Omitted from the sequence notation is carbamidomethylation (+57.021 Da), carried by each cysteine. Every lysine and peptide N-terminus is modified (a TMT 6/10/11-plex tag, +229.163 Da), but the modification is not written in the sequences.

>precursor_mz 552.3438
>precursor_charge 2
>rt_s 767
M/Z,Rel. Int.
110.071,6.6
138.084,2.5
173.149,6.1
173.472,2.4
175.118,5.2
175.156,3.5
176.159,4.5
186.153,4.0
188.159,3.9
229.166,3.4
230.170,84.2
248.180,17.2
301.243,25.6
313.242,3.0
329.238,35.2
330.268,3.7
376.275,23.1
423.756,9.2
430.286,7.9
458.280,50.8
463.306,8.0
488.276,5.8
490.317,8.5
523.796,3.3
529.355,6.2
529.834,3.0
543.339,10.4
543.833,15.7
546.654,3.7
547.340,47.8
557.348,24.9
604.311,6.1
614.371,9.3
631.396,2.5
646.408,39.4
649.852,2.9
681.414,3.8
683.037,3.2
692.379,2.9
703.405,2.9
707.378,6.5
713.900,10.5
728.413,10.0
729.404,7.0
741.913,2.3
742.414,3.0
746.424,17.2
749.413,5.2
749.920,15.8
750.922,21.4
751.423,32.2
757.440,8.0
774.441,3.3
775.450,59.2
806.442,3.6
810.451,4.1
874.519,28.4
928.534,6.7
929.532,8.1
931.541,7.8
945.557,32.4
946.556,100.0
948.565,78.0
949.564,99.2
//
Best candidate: VDLGGGK
Reliability: 75%
Lower-ranked matches: something unlisted (confidence 25%)
Observed mass: 1102.673 Da
Peaks accounted for:
mz,ion
230.170,whole tag
301.243,a1
329.238,b1
376.275,y1
490.317,y3
529.355,a3
543.339,prec-H2O^2
543.833,prec-NH3^2
547.340,y4
557.348,b3
614.371,b4
728.413,b6
757.440,y6-H2O
775.450,y6

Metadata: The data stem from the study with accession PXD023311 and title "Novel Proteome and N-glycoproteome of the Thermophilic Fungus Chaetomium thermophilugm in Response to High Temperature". Organism of origin: Thermochaetoides thermophila. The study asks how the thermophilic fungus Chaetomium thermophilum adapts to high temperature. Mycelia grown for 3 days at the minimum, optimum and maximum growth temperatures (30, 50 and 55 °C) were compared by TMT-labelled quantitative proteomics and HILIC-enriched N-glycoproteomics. Recorded for this sample: strain: CGMCC 3.17990; material: mycelium; medium: CCM medium; time: 3 days growth; temperature: 30, 50 and 55 °C mixed in one TMT set; fraction: 2. The digest was prepared with trypsin. Peptides were fragmented with HCD and the spectra were recorded on Q Exactive Plus.